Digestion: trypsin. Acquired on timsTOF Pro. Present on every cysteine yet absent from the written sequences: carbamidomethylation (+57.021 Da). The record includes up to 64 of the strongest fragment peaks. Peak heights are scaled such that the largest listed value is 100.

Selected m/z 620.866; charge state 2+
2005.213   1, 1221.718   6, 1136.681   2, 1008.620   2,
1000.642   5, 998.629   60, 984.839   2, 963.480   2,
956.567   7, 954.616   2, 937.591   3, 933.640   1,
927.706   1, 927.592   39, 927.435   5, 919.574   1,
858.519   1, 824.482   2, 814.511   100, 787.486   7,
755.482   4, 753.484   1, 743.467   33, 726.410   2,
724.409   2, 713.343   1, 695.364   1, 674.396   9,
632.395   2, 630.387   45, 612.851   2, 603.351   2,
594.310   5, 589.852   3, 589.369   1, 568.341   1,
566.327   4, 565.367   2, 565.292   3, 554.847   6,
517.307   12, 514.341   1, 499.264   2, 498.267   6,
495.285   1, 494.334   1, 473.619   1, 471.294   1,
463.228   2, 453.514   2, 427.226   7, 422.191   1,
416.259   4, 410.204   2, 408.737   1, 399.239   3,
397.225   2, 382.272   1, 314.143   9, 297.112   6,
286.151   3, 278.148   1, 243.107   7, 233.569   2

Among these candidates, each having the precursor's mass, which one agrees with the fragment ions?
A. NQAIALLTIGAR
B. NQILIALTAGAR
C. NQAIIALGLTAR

Selected: A, NQAIALLTIGAR. b and y ions matched: 11 for A, 2 for B and 8 for C.

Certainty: very strong, 99%
Explained peaks: 243.107 (b2+), 286.151 (a3+), 297.112 (b3-NH3+), 314.143 (b3+), 410.204 (b4-NH3+), 416.259 (y4+), 427.226 (b4+), 498.267 (b5+), 517.307 (y5+), 554.847 (y11-H2O++), 630.387 (y6+), 743.467 (y7+), 814.511 (y8+), 927.592 (y9+), 998.629 (y10+)